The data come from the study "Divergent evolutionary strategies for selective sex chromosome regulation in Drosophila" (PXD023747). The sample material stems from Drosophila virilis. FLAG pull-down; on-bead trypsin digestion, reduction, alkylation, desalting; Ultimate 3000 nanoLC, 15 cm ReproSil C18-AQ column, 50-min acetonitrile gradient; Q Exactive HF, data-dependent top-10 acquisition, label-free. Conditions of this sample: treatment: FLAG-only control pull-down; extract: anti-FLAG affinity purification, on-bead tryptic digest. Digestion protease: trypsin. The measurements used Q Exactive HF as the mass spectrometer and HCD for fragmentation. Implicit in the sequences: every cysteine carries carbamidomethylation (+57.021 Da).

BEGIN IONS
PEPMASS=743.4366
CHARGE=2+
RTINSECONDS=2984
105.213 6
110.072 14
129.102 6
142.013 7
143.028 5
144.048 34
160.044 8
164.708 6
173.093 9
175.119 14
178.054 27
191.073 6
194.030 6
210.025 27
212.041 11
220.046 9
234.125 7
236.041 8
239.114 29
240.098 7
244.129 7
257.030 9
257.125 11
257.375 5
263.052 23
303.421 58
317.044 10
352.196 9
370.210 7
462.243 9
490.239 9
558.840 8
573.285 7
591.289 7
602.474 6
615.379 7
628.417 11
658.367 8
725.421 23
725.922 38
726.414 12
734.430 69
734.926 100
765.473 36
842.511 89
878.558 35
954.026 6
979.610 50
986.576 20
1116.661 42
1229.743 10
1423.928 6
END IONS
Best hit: QQLHTLHQIVLR [99%]
PTMs: none
Chemical formula: C66H112N22O17
Calculated mass: 1484.8576 Da
Precursor mass error: +0.7 ppm
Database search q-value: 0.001
From protein: Exosome complex component 10 homolog (Dvir\GJ23053, B4M173)
Protein positions: 549-560
Species: Drosophila virilis
Measured neutral mass: 1484.859 Da
Assigned peaks:
* 175.119 = y1+
* 628.417 = y5+
* 765.473 = y6+
* 878.558 = y7+
* 979.610 = y8+
* 1116.661 = y9+
* 558.840 = y9++
* 1229.743 = y10+
* 615.379 = y10++
* 257.125 = b2+
* 370.210 = b3+
* 239.114 = b2-H2O+
* 240.098 = b2-NH3+
* 352.196 = b3-H2O+
* 490.239 = b4-NH3+
* 591.289 = b5-NH3+
* 734.430 = precursor-H2O++
* 734.926 = precursor-NH3++
* 110.072 = immonium H